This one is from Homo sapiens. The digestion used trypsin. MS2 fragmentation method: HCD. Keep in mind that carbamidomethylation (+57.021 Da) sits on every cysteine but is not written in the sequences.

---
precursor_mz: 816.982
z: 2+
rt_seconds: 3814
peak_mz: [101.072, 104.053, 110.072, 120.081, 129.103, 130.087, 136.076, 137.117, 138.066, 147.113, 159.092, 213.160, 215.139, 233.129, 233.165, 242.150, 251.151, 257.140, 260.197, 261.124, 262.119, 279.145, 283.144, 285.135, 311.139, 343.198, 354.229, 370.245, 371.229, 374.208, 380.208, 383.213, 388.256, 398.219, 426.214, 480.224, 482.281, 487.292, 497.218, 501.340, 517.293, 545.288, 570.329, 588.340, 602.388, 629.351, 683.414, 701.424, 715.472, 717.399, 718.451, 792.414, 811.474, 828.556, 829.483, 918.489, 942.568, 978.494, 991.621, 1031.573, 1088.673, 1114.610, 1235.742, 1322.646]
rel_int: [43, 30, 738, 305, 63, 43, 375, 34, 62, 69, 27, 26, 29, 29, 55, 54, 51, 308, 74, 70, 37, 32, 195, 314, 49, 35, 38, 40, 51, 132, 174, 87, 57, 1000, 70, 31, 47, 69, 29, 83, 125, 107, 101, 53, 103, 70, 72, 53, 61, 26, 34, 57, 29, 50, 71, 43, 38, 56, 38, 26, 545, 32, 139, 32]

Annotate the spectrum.
147.11 is y1+ | 260.20 is y2+ | 388.26 is y3+ | 501.34 is y4+ | 602.39 is y5+ | 715.47 is y6+ | 828.56 is y7+ | 991.62 is y8+ | 1088.67 is y9+ | 1235.74 is y10+ | 398.22 is b3+ | 545.29 is b4+ | 918.49 is b7+ | 1031.57 is b8+ | 129.10 is y1-H2O+ | 130.09 is y1-NH3+ | 370.25 is y3-H2O+ | 371.23 is y3-NH3+ | 380.21 is b3-H2O+ | 1114.61 is b9-H2O+ | 233.17 is a2+ | 517.29 is a4+ | 215.14 is int(LT) | 233.13 is int(PY-CO) | 242.15 is int(LQ) | 251.15 is int(LH) | 257.14 is int(HF-CO) | 261.12 is int(PY) | 285.14 is int(HF) | 343.20 is int(TLQ) | 374.21 is int(PYL) | 487.29 is int(PYLL) | 588.34 is int(PYLLT) | 701.42 is int(PYLLTL) | 101.07 is imm Q | 110.07 is imm H | 120.08 is imm F | 136.08 is imm Y

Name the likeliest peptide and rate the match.
FLHFPYLLTLQLK
How sure: 99%

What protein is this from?
Ubiquitin carboxyl-terminal hydrolase 47 (USP47, Q96K76), residues 379 to 391.

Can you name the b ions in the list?
b3, b4, b7 and b8.

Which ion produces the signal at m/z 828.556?
The peak at m/z 828.556 is the ion y7+, which here means the last 7 residues (LLTLQLK), charge 1+.

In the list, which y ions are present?
y1, y2, y3, y4, y5, y6, y7, y8, y9 and y10.